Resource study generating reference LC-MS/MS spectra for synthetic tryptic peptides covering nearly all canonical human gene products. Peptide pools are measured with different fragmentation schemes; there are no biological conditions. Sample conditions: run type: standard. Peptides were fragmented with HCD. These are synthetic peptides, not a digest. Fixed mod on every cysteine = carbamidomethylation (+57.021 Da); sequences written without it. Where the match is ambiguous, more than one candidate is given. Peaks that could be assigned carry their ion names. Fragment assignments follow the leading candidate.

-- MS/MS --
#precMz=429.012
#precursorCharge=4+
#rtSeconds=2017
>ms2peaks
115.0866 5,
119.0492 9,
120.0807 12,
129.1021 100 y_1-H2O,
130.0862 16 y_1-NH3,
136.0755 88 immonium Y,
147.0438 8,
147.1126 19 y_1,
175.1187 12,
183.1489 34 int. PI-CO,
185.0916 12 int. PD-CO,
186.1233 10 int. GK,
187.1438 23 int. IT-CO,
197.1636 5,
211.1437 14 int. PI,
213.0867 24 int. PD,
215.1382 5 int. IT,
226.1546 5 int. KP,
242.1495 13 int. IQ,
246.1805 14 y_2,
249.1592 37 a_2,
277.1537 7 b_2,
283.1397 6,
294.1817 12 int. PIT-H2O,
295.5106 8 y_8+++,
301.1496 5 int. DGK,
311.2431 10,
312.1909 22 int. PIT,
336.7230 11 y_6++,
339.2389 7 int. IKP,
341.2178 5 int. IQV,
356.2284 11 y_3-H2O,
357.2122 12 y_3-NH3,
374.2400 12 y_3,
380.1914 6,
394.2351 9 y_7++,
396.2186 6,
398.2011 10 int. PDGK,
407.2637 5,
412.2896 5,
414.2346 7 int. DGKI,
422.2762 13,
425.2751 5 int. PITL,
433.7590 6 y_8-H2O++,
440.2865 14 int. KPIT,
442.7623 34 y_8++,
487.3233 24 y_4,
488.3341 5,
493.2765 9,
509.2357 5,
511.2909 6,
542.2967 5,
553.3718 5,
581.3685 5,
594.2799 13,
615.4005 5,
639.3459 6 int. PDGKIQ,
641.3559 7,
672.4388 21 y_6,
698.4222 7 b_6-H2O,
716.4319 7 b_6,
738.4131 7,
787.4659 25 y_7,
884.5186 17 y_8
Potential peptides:
* YIKPITLPDGKIQVK	almost certain
Modifications: none | Elemental formula: C81H137N19O21 | Calculated monoisotopic mass: 1712.0236 Da | Intensity explained: 81% | Bond coverage: 9 of 14 | Neutral mass: 1712.019 Da | Order not shown by the fragments: Y1-I2, K3-T6, G10-K11